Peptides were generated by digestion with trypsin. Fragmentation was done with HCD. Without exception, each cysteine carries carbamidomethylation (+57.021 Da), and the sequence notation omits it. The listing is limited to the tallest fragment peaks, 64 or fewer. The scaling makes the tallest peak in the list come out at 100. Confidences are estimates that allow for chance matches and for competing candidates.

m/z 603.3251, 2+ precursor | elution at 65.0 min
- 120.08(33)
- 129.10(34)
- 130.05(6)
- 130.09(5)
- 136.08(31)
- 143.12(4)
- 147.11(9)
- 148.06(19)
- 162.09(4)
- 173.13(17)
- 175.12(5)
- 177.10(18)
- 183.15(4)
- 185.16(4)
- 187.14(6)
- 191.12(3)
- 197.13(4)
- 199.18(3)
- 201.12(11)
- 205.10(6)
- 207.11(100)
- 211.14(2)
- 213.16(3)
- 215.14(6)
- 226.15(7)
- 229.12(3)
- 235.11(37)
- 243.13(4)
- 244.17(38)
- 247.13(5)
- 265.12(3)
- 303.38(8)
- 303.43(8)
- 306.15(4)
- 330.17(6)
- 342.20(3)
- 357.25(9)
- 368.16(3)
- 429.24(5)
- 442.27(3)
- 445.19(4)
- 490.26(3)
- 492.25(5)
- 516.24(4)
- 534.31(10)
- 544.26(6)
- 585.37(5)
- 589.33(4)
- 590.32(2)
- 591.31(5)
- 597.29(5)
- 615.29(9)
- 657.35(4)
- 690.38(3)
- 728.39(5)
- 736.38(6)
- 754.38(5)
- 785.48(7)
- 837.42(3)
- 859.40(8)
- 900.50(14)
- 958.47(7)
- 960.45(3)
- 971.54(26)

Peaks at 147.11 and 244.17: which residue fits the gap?
They sit 97.06 apart, and that matches proline (P) (residue mass 97.05).

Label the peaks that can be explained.
a2 (207.11), y2 (244.17), b2 (235.11), y1-18 (129.10), immonium F (120.08), y9 (971.54), int SL-28 (173.13), y8 (900.50), int SL (201.12), y1 (147.11), y3 (357.25), y2-18 (226.15), y7 (785.48), int LE-28 (215.14), int SLE (330.17), int SLEV (429.24), y1-17 (130.09), int VI-28 (185.16), int DSLE (445.19), int LE (243.13), b3 (306.15), int IP-28 (183.15), int EV (229.12), int VI (213.16), int LEV (342.20), int IP (211.14)

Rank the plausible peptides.
SFADSLEVIPK [near certain]